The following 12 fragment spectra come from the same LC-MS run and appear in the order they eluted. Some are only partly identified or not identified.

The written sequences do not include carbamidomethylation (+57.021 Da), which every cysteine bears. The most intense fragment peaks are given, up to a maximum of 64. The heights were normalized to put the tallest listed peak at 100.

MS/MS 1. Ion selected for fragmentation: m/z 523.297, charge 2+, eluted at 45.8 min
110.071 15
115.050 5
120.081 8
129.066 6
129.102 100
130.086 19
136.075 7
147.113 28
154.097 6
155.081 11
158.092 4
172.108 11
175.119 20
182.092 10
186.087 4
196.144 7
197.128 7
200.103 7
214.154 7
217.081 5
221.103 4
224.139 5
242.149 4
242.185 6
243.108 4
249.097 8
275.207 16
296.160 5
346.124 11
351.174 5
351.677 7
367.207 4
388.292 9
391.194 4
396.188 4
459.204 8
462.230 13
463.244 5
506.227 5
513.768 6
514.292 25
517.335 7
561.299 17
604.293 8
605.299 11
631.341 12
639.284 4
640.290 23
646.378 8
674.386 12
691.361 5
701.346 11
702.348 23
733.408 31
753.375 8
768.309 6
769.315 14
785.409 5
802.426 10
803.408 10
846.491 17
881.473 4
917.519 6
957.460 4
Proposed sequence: QALSEEIKK 0.99
Intensity explained: 49% | Species: Mus musculus | Neutral mass: 1044.579 Da | Residues whose order the peaks leave open: Q1-A2
Peaks accounted for: 129.102 y1-18 | 130.086 y1-17 | 147.113 y1 | 172.108 a2 | 182.092 b2-18 | 200.103 b2 | 275.207 y2 | 296.160 b3-17 | 346.124 internal SEE | 367.207 y6^2 | 388.292 y3 | 514.292 prec-18^2 | 517.335 y4 | 640.290 b6-18 | 646.378 y5 | 733.408 y6 | 753.375 b7-18 | 846.491 y7 | 881.473 b8-18

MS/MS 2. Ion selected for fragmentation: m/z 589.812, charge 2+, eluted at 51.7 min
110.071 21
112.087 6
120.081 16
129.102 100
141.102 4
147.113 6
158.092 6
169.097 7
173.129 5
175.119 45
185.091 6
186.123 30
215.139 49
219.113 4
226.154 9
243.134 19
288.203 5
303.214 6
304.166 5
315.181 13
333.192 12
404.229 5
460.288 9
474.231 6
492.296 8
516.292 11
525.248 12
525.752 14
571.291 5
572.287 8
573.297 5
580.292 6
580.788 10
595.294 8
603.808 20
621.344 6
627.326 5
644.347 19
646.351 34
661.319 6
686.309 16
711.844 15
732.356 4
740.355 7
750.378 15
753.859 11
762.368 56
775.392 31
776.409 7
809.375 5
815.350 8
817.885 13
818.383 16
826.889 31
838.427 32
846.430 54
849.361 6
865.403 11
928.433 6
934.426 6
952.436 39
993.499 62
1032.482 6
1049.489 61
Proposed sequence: GKFAEGEATLR 0.99
Intensity explained: 31% | Species: Mus musculus | Neutral mass: 1177.609 Da | Residues whose order the peaks leave open: G1-K2, G6-E7, A8-T9
Peaks accounted for: 112.087 immonium R-17 | 120.081 immonium F | 158.092 y1-17 | 169.097 b2-17 | 175.119 y1 | 186.123 b2 | 288.203 y2 | 315.181 b3-18 | 333.192 b3 | 404.229 b4 | 460.288 y4 | 572.287 b6-18 | 646.351 y6 | 775.392 y7 | 846.430 y8 | 993.499 y9

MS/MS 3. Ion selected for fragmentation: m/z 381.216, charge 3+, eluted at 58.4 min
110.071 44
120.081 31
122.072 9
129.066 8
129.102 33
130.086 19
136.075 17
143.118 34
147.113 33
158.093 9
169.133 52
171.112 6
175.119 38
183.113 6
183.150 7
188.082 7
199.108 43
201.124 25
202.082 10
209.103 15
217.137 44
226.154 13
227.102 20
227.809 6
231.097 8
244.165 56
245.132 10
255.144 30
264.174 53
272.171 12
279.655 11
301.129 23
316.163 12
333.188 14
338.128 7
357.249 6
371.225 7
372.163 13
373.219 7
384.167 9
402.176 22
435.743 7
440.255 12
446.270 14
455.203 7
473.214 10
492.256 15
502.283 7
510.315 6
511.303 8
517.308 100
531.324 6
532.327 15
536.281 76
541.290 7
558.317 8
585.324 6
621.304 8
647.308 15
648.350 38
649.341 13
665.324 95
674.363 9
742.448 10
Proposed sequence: GLTEVDPVRR 0.98
Intensity explained: 16% | Species: Mus musculus | Neutral mass: 1140.626 Da | Residues whose order the peaks leave open: G1-L2, V5-D6, P7-R9
Peaks accounted for: 143.118 a2 | 158.093 y1-17 | 171.112 b2 | 175.119 y1 | 244.165 a3 | 264.174 y4^2 | 371.225 y6^2 | 435.743 y7^2 | 510.315 y4-17
Another precursor seems to contribute: TYHALSNLPK [z=3] - 147.113 y1 | 357.249 y3 | 402.176 b3 | 473.214 b4 | 742.448 y7

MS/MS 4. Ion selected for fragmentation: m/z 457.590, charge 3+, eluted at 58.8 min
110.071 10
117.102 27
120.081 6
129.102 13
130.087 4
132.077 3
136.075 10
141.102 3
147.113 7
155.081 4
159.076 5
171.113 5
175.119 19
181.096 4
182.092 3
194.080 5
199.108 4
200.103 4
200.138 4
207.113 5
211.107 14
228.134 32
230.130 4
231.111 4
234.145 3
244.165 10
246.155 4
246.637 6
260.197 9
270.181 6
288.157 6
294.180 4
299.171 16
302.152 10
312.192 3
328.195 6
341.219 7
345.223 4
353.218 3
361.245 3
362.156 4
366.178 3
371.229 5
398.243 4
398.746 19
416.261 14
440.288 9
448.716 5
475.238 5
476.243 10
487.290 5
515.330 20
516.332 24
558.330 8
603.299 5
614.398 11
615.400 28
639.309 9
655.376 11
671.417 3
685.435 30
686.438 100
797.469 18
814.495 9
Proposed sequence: HSHLQLPAGPVSK 0.90
Intensity explained: 14% | Species: Mus musculus | Neutral mass: 1369.748 Da | Residues whose order the peaks leave open: H1-H3, G9-V11
Peaks accounted for: 110.071 immonium H | 129.102 y1-18 | 130.087 y1-17 | 147.113 y1 | 234.145 y2 | 302.152 b5^2 | 328.195 y7^2 | 362.156 b3 | 475.238 b4 | 487.290 y5 | 558.330 y6 | 603.299 b5 | 655.376 y7

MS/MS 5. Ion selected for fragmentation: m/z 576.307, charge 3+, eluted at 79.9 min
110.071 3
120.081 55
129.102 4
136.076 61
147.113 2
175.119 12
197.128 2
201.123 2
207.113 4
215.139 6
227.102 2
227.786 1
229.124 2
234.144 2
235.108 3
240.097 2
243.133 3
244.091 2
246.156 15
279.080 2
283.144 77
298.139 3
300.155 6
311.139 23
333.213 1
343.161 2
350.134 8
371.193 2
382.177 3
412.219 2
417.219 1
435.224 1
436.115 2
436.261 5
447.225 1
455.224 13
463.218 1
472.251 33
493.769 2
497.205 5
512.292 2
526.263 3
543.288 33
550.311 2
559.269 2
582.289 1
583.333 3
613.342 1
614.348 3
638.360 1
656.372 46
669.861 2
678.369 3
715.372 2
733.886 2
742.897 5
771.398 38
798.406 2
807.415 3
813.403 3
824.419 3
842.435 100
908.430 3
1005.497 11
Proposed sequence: LEEQQLDLQGELRR 0.90
Intensity explained: 8% | Species: Mus musculus | Neutral mass: 1725.899 Da | Residues whose order the peaks leave open: L8-R13
Peaks accounted for: 175.119 y1 | 215.139 a2 | 243.133 b2 | 436.261 y7^2 | 493.769 y8^2 | 550.311 y9^2 | 613.342 y5-17 | 614.348 y10^2 | 669.861 y11-17^2 | 678.369 y11^2 | 733.886 y12-18^2 | 742.897 y12^2 | 798.406 y13-18^2 | 807.415 y13^2
Another precursor seems to contribute: FYADLAPEAR [z=2] - 246.156 y2 | 311.139 b2 | 382.177 b3 | 472.251 y4 | 497.205 b4 | 543.288 y5 | 656.372 y6 | 771.398 y7 | 842.435 y8 | 1005.497 y9

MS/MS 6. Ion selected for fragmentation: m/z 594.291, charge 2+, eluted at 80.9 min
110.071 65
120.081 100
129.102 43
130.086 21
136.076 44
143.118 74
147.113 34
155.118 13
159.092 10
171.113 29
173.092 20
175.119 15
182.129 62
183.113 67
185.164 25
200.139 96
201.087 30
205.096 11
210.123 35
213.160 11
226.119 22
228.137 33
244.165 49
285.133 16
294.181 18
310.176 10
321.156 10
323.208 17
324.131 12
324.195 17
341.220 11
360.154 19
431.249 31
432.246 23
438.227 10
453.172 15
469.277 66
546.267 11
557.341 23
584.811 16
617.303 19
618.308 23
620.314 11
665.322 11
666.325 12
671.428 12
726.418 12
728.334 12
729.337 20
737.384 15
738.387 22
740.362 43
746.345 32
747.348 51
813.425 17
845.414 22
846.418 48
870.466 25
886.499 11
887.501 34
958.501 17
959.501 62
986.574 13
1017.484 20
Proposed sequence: VAGGYPFDAYK 0.99
Intensity explained: 32% | Species: Mus musculus | Neutral mass: 1186.567 Da | Residues whose order the peaks leave open: V1-A2, G4-Y5, P6-A9
Peaks accounted for: 120.081 immonium F | 129.102 y1-18 | 130.086 y1-17 | 136.076 immonium Y | 143.118 a2 | 147.113 y1 | 171.113 b2 | 200.139 a3 | 210.123 b3-18 | 228.137 b3 | 310.176 y2 | 360.154 internal PFD | 740.362 y6

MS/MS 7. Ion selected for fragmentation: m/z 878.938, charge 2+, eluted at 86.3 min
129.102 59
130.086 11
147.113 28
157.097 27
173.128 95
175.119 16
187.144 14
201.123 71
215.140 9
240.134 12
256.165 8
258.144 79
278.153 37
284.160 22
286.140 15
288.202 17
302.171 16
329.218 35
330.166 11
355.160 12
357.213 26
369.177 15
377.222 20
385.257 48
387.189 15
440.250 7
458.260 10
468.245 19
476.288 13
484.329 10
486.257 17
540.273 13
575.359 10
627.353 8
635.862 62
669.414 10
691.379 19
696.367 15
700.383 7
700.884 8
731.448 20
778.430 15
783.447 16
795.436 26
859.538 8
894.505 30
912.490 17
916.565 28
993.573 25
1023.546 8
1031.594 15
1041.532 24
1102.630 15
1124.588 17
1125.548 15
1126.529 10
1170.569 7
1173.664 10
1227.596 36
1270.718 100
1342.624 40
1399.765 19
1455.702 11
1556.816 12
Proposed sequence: SLTLDGEEENGQVPLR 0.99
Intensity explained: 33% | Species: Mus musculus | Neutral mass: 1755.861 Da | Residues whose order the peaks leave open: S1-L2, N10-Q12
Peaks accounted for: 173.128 a2 | 175.119 y1 | 201.123 b2 | 284.160 b3-18 | 286.140 internal LDG | 288.202 y2 | 302.171 b3 | 330.166 internal TLD | 385.257 y3 | 387.189 internal TLDG | 484.329 y4 | 783.447 y7 | 912.490 y8 | 1041.532 y9 | 1170.569 y10 | 1227.596 y11 | 1342.624 y12 | 1455.702 y13
Another precursor seems to contribute: TVGVEPAADGKGVVVVMK [z=2] - 147.113 y1 | 258.144 b3 | 278.153 y2 | 357.213 b4 | 377.222 y3 | 476.288 y4 | 486.257 b5 | 575.359 y5 | 731.448 y7 | 859.538 y8 | 916.565 y9 | 1031.594 y10 | 1102.630 y11 | 1173.664 y12 | 1270.718 y13 | 1399.765 y14

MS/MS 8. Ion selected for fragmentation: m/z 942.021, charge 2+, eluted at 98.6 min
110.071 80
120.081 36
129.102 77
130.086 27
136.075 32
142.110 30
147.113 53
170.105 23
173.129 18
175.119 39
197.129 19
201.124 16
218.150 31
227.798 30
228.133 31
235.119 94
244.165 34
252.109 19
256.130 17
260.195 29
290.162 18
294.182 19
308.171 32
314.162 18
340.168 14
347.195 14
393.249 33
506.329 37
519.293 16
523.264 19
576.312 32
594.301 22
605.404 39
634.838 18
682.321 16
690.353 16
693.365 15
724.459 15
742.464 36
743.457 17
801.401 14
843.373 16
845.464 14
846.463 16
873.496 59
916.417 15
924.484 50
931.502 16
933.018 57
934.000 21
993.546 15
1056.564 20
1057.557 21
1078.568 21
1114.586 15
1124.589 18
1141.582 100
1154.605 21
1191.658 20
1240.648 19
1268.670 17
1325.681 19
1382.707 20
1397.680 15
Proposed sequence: HPPVVLVPGDLGNQLEAK 0.90
Intensity explained: 44% | Species: Mus musculus | Neutral mass: 1882.027 Da | Residues whose order the peaks leave open: P3-L6, P8-L15
Peaks accounted for: 110.071 immonium H | 129.102 y1-18 | 130.086 y1-17 | 147.113 y1 | 201.124 y2-17 | 218.150 y2 | 235.119 b2 | 294.182 internal PPV | 314.162 b3-18 | 347.195 y3 | 393.249 internal PPVV | 605.404 internal PPVVLV | 724.459 b7-18 | 742.464 b7 | 873.496 y17^2 | 933.018 prec-18^2 | 993.546 b10-18 | 1141.582 y11 | 1240.648 y12

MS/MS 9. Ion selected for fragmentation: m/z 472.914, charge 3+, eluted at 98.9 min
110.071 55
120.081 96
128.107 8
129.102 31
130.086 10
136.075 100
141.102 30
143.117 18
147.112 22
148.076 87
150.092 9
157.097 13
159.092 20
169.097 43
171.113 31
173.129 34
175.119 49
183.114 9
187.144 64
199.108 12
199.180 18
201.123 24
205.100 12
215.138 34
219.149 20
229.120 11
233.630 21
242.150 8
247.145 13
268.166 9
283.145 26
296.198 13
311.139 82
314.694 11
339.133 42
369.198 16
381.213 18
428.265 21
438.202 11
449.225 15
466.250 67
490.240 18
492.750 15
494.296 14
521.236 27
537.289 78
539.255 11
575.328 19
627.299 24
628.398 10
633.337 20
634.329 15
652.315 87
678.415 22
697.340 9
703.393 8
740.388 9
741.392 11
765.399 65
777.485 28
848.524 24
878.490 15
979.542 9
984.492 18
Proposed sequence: HNKANSILFCGR 0.75
Neutral mass: 1415.720 Da
Peaks accounted for: 110.071 immonium H | 120.081 immonium F | 175.119 y1 | 283.145 b5^2 | 652.315 b6 | 765.399 b7 | 878.490 b8

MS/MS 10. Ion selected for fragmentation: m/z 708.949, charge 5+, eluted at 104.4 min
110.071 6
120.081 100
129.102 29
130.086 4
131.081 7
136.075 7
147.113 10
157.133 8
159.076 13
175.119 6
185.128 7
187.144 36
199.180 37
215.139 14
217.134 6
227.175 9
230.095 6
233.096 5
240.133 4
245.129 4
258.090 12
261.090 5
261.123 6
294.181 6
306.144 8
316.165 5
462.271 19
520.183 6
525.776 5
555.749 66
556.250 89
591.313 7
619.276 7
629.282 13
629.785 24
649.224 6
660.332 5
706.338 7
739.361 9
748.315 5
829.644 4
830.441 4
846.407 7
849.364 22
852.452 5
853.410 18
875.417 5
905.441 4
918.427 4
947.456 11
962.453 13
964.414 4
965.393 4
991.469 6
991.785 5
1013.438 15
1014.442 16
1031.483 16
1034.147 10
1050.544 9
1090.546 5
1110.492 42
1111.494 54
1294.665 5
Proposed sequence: LITLEEEMTKYKPESDELTAEKITEFCHR 0.90
Intensity explained: 27% | Species: Mus musculus | Neutral mass: 3539.709 Da | Residues whose order the peaks leave open: T3-L4, E5-K12, P13-E14, S15-E21, F26-H28
Peaks accounted for: 110.071 immonium H | 120.081 immonium F | 136.075 immonium Y | 175.119 y1 | 199.180 a2 | 227.175 b2 | 619.276 y4 | 748.315 y5 | 849.364 y6 | 918.427 y15^2 | 962.453 y7 | 1031.483 y17^2 | 1034.147 y25^3 | 1090.546 y8
Another precursor seems to contribute: SAFPCFDEPAFK [z=2] - 147.113 y1 | 159.076 b2 | 294.181 y2 | 306.144 b3 | 462.271 y4 | 591.313 y5 | 706.338 y6 | 853.410 y7 | 1013.438 y8 | 1110.492 y9

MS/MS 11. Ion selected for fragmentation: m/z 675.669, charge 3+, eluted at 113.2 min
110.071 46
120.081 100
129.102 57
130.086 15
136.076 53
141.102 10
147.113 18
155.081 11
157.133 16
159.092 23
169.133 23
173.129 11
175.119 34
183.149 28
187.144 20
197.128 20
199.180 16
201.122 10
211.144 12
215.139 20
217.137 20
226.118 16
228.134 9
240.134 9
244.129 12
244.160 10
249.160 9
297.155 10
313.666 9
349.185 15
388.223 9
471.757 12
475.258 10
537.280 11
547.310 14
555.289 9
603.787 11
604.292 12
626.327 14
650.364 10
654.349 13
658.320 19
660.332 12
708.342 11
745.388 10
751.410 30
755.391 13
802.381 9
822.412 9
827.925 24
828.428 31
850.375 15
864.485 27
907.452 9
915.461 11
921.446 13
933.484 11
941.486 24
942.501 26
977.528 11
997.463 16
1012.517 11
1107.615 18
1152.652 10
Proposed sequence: DNHGPLPALLFSCQSGVGR 0.90
Intensity explained: 26% | Species: Mus musculus | Neutral mass: 2023.985 Da | Residues whose order the peaks leave open: D1-A8, S12-Q14, G16-G18
Peaks accounted for: 110.071 immonium H | 120.081 immonium F | 175.119 y1 | 226.118 internal SGV-18 | 244.129 internal SGV | 388.223 y4 | 475.258 y5 | 603.787 y11-17^2 | 604.292 y11-17^2 M+1 | 802.381 b8 | 850.375 y8 | 915.461 b9 | 997.463 y9

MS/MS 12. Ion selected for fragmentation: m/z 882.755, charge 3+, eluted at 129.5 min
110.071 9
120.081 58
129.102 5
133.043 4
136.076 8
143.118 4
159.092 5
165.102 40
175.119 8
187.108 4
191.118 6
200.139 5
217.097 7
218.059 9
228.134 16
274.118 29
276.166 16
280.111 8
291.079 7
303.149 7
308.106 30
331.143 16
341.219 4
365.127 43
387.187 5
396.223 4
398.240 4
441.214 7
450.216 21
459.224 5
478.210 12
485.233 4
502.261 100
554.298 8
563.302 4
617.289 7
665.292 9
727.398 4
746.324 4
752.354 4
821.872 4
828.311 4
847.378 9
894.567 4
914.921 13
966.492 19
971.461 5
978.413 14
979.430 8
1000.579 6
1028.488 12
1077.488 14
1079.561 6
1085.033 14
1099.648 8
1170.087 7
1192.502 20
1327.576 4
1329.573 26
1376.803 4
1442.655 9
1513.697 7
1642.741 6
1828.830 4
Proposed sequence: FCGIINISVEALHDVMTEDPETR 0.99
Intensity explained: 70% | Species: Mus musculus | Neutral mass: 2645.243 Da | Residues whose order the peaks leave open: F1-C2, S8-V9, H13-D14, P20-E21
Peaks accounted for: 110.071 immonium H | 120.081 immonium F | 133.043 immonium C(cam) | 175.119 y1 | 187.108 internal SV | 200.139 internal IN-28 | 218.059 internal CG | 228.134 internal IN | 276.166 y2 | 280.111 a2 | 308.106 b2 | 331.143 internal CGI | 341.219 internal IIN | 365.127 b3 | 387.187 internal SVEA | 398.240 internal GIIN | 450.216 a4 | 478.210 b4 | 485.233 y4-17 | 502.261 y4 | 617.289 y5 | 665.292 y11^2 | 746.324 y6 | 821.872 y14^2 | 847.378 y7 | 914.921 y16^2 | 971.461 y17^2 | 978.413 y8 | 1028.488 y18^2 | 1077.488 y9 | 1085.033 y19^2 | 1170.087 y21^2 | 1329.573 y11 | 1442.655 y12 | 1513.697 y13 | 1642.741 y14 | 1828.830 y16

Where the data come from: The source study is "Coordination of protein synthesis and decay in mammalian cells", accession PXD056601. The analysed material came from Mus musculus. The peptides come from proteins digested with trypsin. Mass spectrometer Orbitrap Exploris 480, fragmentation HCD.